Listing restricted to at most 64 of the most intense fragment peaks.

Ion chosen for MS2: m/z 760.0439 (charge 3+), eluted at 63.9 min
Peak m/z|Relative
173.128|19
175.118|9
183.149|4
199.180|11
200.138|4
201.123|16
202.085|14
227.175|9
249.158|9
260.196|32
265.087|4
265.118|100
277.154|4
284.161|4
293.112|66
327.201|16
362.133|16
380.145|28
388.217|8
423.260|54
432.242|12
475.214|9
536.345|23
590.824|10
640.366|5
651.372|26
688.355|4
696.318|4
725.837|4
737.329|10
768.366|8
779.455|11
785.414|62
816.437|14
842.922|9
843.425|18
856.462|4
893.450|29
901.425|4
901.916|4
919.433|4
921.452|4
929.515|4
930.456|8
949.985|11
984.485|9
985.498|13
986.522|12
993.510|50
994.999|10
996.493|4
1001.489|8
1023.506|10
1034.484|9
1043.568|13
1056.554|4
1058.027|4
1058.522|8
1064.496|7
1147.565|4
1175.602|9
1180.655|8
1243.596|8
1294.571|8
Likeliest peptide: YESLTDPTKLEAC[+47.9847]KDLYIK
Confidence in the match: 0.90
PTMs: trioxidation on C13 | Chemical formula: C100H160N22O36S | Theoretical neutral mass: 2277.1086 Da | Precursor error: +0.5 ppm | Source protein: Heat shock protein 83 (A0A7M7GKI1) | Location: 60-78 | Organism: Nasonia vitripennis
Assigned peaks:
mz,ion
173.128,SL-CO internal
201.123,SL internal
249.158,LY-CO internal
260.196,y2
265.118,a2
277.154,LY internal
293.112,b2
327.201,PTK internal
362.133,b3-H2O
380.145,b3
423.260,y3
475.214,b4-H2O
536.345,y4
640.366,PTKLEA internal
651.372,y5
779.455,y6
785.414,y13(2+)
842.922,y14(2+)
843.425,y14(2+) M+1
893.450,y15(2+)
919.433,b16-H2O(2+)
930.456,y7
949.985,y16(2+)
984.485,y8-NH3
993.510,y17(2+)
1001.489,y8
1058.027,y18(2+)
1058.522,y18(2+) M+1

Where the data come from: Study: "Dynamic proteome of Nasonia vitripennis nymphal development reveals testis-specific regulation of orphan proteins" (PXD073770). Derived from Nasonia vitripennis. Protein cleavage by trypsin. Acquisition instrument: Q Exactive HF.